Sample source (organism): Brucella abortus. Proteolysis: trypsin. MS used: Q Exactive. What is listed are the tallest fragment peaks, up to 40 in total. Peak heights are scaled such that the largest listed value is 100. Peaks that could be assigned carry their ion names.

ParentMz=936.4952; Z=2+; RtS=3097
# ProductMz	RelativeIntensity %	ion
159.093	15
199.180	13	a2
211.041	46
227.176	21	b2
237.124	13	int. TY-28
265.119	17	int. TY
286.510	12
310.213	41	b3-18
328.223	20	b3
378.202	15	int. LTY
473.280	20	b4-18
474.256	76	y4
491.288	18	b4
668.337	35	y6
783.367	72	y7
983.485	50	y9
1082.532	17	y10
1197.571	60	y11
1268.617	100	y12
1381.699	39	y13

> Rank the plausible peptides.
LLTYIADVTVN[Deamidated]GHPETK
ID confidence: very high

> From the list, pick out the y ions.
y4, y6, y7, y9, y10, y11, y12 and y13.

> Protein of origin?
Pyruvate carboxylase (pyc, Q57BA2), residues 481 to 497.

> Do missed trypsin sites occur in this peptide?
None present.